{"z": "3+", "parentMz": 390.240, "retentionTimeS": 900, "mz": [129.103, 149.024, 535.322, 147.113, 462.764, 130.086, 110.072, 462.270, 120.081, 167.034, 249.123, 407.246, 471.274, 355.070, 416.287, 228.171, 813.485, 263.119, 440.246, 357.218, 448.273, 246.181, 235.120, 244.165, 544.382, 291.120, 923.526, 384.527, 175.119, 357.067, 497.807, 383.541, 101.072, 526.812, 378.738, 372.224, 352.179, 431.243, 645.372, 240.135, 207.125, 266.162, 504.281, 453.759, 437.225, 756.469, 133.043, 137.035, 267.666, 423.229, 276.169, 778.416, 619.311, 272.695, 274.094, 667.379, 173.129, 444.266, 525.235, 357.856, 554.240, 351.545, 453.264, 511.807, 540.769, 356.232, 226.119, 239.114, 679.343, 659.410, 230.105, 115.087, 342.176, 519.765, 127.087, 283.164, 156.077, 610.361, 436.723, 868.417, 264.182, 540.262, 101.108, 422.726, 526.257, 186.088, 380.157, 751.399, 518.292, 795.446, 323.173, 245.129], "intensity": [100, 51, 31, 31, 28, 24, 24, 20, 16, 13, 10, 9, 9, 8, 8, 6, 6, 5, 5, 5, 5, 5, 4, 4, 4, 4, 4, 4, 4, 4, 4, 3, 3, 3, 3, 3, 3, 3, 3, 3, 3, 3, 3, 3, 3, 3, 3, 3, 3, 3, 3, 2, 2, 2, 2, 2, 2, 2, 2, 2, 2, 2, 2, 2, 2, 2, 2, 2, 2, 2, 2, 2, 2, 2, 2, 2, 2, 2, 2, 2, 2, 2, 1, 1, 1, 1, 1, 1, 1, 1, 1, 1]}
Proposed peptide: VKQGPDKGLVK
Conf.: confident, 99%
Not ruled out: none in contention
Modified residues: none | Chemical formula: C52H93N15O15 | Theoretical neutral mass: 1167.6976 Da | Bonds covered: 9 of 10 | Protein match: Unconventional myosin-Ie (MYO1E, Q12965) | Species: Homo sapiens | Observed mass: 1167.698 Da
What each peak is: 101.072 [imm. Q], 101.108 [imm. K], 129.103 [y1-H2O], 130.086 [y1-NH3], 147.113 [y1], 228.171 [b2], 246.181 [y2], 264.182 [y5-NH3++], 272.695 [y5++], 356.232 [b3], 357.218 [y10+++], 378.738 [y7++], 407.246 [y8++], 416.287 [y4], 453.264 [b9-H2O++], 453.759 [b9-NH3++], 462.270 [b9++], 462.764 [y9-NH3++], 471.274 [y9++], 511.807 [b10++], 526.812 [y10-NH3++], 535.322 [y10++], 544.382 [y5], 610.361 [int PDKGLV], 659.410 [y6], 756.469 [y7], 813.485 [y8], 923.526 [b9]

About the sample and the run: Sample from Homo sapiens. Experimental condition: strain: HUVEC; material: endothelial cell lysate immunoprecipitate; treatment: VEGF; time: 60 min; method: nanoLC-MS/MS Q Exactive, label-free DDA. The proteins had been digested by trypsin. Fragmentation mode: HCD.